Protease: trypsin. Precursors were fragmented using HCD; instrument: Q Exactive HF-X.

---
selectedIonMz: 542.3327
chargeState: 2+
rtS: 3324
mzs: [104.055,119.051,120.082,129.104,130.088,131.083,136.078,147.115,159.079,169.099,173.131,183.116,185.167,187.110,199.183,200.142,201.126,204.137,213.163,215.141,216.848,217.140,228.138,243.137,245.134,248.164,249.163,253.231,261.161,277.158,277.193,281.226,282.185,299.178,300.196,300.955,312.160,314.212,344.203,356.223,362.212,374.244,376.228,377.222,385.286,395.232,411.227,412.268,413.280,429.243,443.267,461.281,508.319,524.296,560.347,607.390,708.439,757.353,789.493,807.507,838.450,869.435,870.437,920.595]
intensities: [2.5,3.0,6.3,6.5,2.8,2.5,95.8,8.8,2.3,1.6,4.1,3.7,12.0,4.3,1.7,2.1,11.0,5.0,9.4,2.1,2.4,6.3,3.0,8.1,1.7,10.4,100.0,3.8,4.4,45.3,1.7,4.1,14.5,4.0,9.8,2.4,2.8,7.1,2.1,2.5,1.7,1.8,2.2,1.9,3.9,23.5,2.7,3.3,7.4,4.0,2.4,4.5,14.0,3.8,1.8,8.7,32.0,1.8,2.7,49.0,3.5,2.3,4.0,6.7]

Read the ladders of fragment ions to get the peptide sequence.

For precursor m/z 542.3327 and charge 2+: neutral mass 1082.651 Da.

Reading from the C-terminal end, the y series starts at water plus a proton (19.018):
y1 147.115: +128.097 = K
y2 248.164: +101.049 = T
y3 395.232: +147.068 = F
y4 508.319: +113.087 = L/I
y5 607.390: +99.071 = V
y6 708.439: +101.049 = T
y7 807.507: +99.068 = V
y8 920.595: +113.088 = L/I
The gap from the last y ion to the whole peptide (MH+) is 163.06, which corresponds to Y

b ions, from the N-terminus, starting at a proton (1.007):
b2 277.158: +276.151 = a gap that may be L/I + Y (this step gives no order)
b3 376.228: +99.070 = V

The peptide in the match is YLVTVIFTK, at 1082.638 Da by calculation. These steps cannot tell L from I.

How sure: firm
Explained peaks:
| m/z | ion |
|---|---|
| 249.16 | a2 |
| 136.08 | Imm-Y |
| 807.51 | y7 |
| 277.16 | b2 |
| 708.44 | y6 |
| 395.23 | y3 |
| 282.19 | int(VTV-H2O) |
| 508.32 | y4 |
| 185.17 | int(LV-CO) |
| 201.13 | int(VT) |
| 248.16 | y2 |
| 300.20 | int(VTV) |
| 213.16 | int(LV) |
| 147.12 | y1 |
| 607.39 | y5 |
| 413.28 | int(LVTV) |
| 314.21 | int(LVT) |
| 920.60 | y8 |
| 129.10 | y1-H2O |
| 120.08 | Imm-F |
| 461.28 | int(TVIF) |
| 261.16 | int(IF) |
| 173.13 | int(VT-CO) |
| 183.12 | int(VT-H2O) |
| 130.09 | y1-NH3 |
| 789.49 | y7-H2O |
| 376.23 | b3 |
| 344.20 | int(IFT-H2O) |
| 377.22 | y3-H2O |
| 362.21 | int(IFT) |